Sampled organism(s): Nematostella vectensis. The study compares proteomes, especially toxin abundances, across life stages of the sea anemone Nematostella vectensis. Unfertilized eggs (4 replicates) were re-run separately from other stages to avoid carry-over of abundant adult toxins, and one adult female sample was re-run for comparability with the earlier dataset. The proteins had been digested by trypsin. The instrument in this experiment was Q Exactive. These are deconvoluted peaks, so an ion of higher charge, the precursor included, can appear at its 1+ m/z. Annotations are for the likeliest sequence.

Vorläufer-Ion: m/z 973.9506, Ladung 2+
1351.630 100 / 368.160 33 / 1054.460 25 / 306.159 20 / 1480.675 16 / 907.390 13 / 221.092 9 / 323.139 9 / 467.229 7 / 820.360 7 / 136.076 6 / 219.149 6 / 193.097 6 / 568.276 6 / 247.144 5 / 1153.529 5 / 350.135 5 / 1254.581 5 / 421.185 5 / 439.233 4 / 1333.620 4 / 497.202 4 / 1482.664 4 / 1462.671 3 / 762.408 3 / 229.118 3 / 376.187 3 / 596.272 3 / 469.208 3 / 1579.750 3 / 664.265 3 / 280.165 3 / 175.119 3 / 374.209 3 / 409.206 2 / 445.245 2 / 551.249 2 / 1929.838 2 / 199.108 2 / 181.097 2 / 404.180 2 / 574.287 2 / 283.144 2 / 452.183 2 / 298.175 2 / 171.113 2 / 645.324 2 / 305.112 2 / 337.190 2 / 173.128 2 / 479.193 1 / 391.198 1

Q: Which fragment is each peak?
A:
  175.119 y1 +R
  306.159 y2 +M
  421.185 y3 +D
  664.265 y5 +QD
  820.360 y7 +GV
  907.390 y8 +S
  1054.460 y9 +F
  1153.529 y10 +V
  1254.581 y11 +T
  1351.630 y12 +P
  1480.675 y13 +E
  1579.750 y14 +V
  221.092 b2 +GY
  368.160 b3 +F
  467.229 b4 +V
  596.272 b5 +E
  1333.620 y12-H2O
  1462.671 y13-H2O
  193.097 a2
  439.233 a4
  568.276 a5
  171.113 internal-PT-CO
  181.097 internal-PT-H2O
  199.108 internal-PT
  219.149 internal-FV-CO
  229.118 internal-VE
  247.144 internal-FV
  280.165 internal-PTV-H2O
  298.175 internal-PTV
  376.187 internal-FVE
  391.198 internal-VFSG
  445.245 internal-PTVF
  136.076 imm Y

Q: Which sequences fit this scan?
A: GYFVEPTVFSGVQDDMR [high]

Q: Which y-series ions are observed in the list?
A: y1, y2, y3, y5, y7, y8, y9, y10, y11, y12, y13 and y14.